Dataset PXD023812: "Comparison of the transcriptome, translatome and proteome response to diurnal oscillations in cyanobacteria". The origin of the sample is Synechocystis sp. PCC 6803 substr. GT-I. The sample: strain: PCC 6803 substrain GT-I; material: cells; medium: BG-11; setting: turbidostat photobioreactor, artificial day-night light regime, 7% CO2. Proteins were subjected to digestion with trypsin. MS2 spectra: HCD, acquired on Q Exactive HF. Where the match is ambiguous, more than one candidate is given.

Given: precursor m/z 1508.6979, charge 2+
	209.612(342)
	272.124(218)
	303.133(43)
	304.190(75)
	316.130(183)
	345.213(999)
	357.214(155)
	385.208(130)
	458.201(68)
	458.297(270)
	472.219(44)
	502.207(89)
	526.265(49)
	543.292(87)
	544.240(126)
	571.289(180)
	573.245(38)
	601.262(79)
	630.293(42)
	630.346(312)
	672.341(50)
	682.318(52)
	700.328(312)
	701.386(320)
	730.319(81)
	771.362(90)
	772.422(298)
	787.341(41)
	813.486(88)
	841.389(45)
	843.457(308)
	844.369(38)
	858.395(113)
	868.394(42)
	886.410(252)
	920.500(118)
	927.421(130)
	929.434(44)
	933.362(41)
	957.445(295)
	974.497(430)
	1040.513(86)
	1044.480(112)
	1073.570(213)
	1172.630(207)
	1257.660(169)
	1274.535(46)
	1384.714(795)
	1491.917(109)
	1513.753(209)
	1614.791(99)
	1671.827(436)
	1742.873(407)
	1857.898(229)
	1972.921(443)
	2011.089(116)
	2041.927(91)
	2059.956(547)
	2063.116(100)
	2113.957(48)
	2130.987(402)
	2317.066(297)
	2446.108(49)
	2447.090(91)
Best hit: GVDIWEWASN[+0.9840]DAGTEPDVVMAAAGDIPTK
Estimated confidence: high
Calculated mass: 3015.3808 Da
Mass error: +0.2 ppm
Bond coverage: 22 of 28
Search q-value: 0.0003
Source protein: Probable phosphoketolase (slr0453, P74690)
Position in protein: 621-649
Fragment matches:
345.213	y3
458.297	y4
630.346	y6
701.386	y7
772.422	y8
843.457	y9
974.497	y10
1073.570	y11
1172.630	y12
1384.714	y14
1513.753	y15
1614.791	y16
1671.827	y17
1742.873	y18
1857.898	y19
1972.921	y20
2059.956	y21
2130.987	y22
2317.066	y23
2446.108	y24
272.124	b3
385.208	b4
571.289	b5
700.328	b6
886.410	b7
957.445	b8
1044.480	b9
1274.535	b11
2041.927	y21-H2O
2113.957	y22-NH3
682.318	b6-H2O
868.394	b7-H2O
357.214	a4
543.292	a5
316.130	WE internal
502.207	WEW internal
544.240	DIWE internal
573.245	WEWA internal